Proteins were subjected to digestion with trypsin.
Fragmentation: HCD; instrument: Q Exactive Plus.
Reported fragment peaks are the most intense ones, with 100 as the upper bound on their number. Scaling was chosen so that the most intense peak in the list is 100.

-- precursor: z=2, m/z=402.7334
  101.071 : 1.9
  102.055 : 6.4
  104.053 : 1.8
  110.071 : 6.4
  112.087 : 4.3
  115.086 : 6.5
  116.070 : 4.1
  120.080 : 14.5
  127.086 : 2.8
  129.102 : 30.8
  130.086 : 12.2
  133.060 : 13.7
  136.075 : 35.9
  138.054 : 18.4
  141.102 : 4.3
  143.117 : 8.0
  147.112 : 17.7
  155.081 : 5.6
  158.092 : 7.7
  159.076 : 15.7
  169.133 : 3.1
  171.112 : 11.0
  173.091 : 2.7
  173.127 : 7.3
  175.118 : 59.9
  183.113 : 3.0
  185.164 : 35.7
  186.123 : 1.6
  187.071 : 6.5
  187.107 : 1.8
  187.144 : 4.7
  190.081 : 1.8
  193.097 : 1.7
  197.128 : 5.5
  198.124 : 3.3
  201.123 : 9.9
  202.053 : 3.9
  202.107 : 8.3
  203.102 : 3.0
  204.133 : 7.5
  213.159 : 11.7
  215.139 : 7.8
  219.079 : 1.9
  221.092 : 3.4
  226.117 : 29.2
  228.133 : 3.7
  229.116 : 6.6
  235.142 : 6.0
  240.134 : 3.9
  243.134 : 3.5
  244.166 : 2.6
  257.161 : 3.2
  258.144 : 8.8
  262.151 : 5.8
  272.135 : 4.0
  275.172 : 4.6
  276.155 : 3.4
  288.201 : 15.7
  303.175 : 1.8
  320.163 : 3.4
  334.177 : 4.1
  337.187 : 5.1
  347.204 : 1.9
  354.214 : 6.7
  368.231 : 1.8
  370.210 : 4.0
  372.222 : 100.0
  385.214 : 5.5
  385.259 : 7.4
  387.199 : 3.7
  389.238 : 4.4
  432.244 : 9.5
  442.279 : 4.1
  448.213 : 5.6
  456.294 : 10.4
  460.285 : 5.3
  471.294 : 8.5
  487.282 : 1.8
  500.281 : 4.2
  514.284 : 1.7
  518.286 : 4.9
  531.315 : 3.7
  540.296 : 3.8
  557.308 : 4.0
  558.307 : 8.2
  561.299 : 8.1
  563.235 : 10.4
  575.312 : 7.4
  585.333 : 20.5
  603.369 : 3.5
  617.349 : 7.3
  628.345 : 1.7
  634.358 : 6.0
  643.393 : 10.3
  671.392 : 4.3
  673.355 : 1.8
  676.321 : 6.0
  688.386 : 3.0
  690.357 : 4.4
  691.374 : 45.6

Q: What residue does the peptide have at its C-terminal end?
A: That is lysine (K).

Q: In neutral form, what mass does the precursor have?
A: 803.452 Da [(m/z − 1.00728) × 2].

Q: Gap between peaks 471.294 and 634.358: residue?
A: The spacing comes out at 163.064. That corresponds to tyrosine (Y), residue mass 163.063.

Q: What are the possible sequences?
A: IGYVPQK
Confidence: almost certain
Lower-ranked matches: none found

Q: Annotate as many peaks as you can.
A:
y3 372.222
y6 691.374
imm(Y) 136.075
y1-H2O 129.102
y1 147.112
y1-NH3 130.086
b2 171.112
y2-NH3 258.144
y4 471.294
a2 143.117
y3-H2O 354.214
y5 634.358
y2 275.172
b3 334.177
int. GYV 320.163
y2-H2O 257.161
imm(Q) 101.071

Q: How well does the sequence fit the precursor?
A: Theoretical m/z = 402.7343, thus error = -2.3 ppm.

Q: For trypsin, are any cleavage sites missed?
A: Count: 0.

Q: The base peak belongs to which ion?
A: At m/z 372.222: y3, corresponding to the last 3 residues (PQK), charge 1+.